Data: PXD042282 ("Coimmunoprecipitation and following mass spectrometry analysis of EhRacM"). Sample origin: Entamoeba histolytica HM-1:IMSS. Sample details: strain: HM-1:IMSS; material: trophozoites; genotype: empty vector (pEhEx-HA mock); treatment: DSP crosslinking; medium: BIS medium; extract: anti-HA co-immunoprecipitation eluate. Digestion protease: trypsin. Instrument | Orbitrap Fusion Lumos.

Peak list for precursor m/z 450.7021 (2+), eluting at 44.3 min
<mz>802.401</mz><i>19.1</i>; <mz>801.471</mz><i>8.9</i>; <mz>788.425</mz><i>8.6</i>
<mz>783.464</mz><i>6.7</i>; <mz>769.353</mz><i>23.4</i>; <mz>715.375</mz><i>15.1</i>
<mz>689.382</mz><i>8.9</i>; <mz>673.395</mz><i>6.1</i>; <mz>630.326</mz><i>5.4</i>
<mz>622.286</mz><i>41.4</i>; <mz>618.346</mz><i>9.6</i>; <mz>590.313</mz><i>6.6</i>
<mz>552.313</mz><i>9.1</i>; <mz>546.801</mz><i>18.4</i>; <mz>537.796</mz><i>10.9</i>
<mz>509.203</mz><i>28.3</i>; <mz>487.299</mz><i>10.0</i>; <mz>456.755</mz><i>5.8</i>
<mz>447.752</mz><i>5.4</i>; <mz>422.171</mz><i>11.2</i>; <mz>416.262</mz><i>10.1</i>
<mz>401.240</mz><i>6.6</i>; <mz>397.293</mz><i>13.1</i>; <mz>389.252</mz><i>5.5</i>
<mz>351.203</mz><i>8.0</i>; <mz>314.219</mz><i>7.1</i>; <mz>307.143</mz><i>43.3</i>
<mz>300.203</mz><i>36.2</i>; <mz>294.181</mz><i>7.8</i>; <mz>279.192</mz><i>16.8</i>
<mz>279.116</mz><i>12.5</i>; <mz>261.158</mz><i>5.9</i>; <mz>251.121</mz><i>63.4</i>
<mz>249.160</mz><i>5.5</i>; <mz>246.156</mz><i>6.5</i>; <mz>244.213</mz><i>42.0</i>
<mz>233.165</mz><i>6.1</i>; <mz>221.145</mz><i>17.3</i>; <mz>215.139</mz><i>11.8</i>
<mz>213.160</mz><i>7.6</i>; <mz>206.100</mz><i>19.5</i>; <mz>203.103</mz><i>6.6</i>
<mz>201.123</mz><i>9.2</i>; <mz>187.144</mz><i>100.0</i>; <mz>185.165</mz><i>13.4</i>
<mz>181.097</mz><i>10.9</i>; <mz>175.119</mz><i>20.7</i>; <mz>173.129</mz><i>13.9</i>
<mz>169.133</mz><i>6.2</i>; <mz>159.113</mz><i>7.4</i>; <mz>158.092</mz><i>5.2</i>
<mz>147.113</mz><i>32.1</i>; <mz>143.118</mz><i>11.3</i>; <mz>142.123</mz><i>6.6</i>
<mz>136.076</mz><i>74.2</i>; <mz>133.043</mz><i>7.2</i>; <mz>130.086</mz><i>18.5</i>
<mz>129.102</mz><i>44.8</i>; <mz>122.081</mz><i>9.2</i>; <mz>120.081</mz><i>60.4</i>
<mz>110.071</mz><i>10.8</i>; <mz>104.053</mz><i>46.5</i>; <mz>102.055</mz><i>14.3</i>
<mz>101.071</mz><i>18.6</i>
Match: MFLSDC(+57.02)K, probability 99%
Elemental formula: C38H61N9O12S2
Theoretical neutral mass: 899.3881 Da
Share of listed intensity explained: 37%
Interpreted peaks:
<mz>802.401</mz><i>19.1</i> ?; <mz>801.471</mz><i>8.9</i> ?; <mz>788.425</mz><i>8.6</i> ?
<mz>783.464</mz><i>6.7</i> ?; <mz>769.353</mz><i>23.4</i> y6; <mz>715.375</mz><i>15.1</i> ?
<mz>689.382</mz><i>8.9</i> ?; <mz>673.395</mz><i>6.1</i> ?; <mz>630.326</mz><i>5.4</i> ?
<mz>622.286</mz><i>41.4</i> y5; <mz>618.346</mz><i>9.6</i> ?; <mz>590.313</mz><i>6.6</i> ?
<mz>552.313</mz><i>9.1</i> ?; <mz>546.801</mz><i>18.4</i> ?; <mz>537.796</mz><i>10.9</i> ?
<mz>509.203</mz><i>28.3</i> y4; <mz>487.299</mz><i>10.0</i> ?; <mz>456.755</mz><i>5.8</i> ?
<mz>447.752</mz><i>5.4</i> ?; <mz>422.171</mz><i>11.2</i> y3; <mz>416.262</mz><i>10.1</i> ?
<mz>401.240</mz><i>6.6</i> ?; <mz>397.293</mz><i>13.1</i> ?; <mz>389.252</mz><i>5.5</i> ?
<mz>351.203</mz><i>8.0</i> ?; <mz>314.219</mz><i>7.1</i> ?; <mz>307.143</mz><i>43.3</i> y2
<mz>300.203</mz><i>36.2</i> ?; <mz>294.181</mz><i>7.8</i> ?; <mz>279.192</mz><i>16.8</i> ?
<mz>279.116</mz><i>12.5</i> b2; <mz>261.158</mz><i>5.9</i> ?; <mz>251.121</mz><i>63.4</i> a2
<mz>249.160</mz><i>5.5</i> ?; <mz>246.156</mz><i>6.5</i> ?; <mz>244.213</mz><i>42.0</i> ?
<mz>233.165</mz><i>6.1</i> ?; <mz>221.145</mz><i>17.3</i> ?; <mz>215.139</mz><i>11.8</i> ?
<mz>213.160</mz><i>7.6</i> ?; <mz>206.100</mz><i>19.5</i> ?; <mz>203.103</mz><i>6.6</i> ?
<mz>201.123</mz><i>9.2</i> ?; <mz>187.144</mz><i>100.0</i> ?; <mz>185.165</mz><i>13.4</i> ?
<mz>181.097</mz><i>10.9</i> ?; <mz>175.119</mz><i>20.7</i> ?; <mz>173.129</mz><i>13.9</i> ?
<mz>169.133</mz><i>6.2</i> ?; <mz>159.113</mz><i>7.4</i> ?; <mz>158.092</mz><i>5.2</i> ?
<mz>147.113</mz><i>32.1</i> y1; <mz>143.118</mz><i>11.3</i> ?; <mz>142.123</mz><i>6.6</i> ?
<mz>136.076</mz><i>74.2</i> ?; <mz>133.043</mz><i>7.2</i> imm. C(cam); <mz>130.086</mz><i>18.5</i> y1-NH3
<mz>129.102</mz><i>44.8</i> y1-H2O; <mz>122.081</mz><i>9.2</i> ?; <mz>120.081</mz><i>60.4</i> imm. F
<mz>110.071</mz><i>10.8</i> ?; <mz>104.053</mz><i>46.5</i> imm. M; <mz>102.055</mz><i>14.3</i> ?
<mz>101.071</mz><i>18.6</i> ?